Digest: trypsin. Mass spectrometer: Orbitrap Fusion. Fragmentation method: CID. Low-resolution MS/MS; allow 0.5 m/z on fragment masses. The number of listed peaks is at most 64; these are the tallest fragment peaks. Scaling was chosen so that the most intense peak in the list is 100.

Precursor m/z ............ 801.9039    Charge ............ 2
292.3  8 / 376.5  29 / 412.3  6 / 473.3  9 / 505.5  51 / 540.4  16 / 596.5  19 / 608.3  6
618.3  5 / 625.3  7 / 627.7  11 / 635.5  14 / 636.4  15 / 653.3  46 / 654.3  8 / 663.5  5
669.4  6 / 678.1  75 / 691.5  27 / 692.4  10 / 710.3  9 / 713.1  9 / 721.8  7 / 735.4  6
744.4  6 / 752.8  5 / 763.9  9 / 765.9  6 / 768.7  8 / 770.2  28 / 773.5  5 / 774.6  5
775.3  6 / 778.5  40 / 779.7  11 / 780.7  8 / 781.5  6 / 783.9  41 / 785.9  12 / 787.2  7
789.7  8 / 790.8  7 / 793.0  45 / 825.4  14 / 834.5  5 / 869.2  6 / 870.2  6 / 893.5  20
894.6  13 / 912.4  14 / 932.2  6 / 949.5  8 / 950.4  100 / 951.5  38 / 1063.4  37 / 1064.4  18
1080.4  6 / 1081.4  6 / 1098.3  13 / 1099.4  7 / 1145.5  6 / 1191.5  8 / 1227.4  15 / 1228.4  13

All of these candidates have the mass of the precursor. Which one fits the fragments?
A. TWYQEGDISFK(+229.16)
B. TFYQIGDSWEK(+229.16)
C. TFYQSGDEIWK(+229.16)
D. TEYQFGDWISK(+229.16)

Candidate B.

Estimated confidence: 0.99
Peak labels: 376.5 = y1 | 412.3 = b3 | 505.5 = y2 | 540.4 = b4 | 596.5 = y8^2+ | 625.3 = a5 | 635.5 = b5-H2O | 636.4 = b5-NH3 | 653.3 = b5 | 654.3 = b5 iso1 | 678.1 = y9^2+ | 691.5 = y3 | 710.3 = b6 | 778.5 = y4 | 793.0 = prec-H2O^2+ | 825.4 = b7 | 893.5 = y5 | 894.6 = y5 iso1 | 912.4 = b8 | 950.4 = y6 | 951.5 = y6 iso1 | 1063.4 = y7 | 1064.4 = y7 iso1 | 1080.4 = b9-H2O | 1098.3 = b9 | 1099.4 = b9 iso1 | 1191.5 = y8 | 1227.4 = b10 | 1228.4 = b10 iso1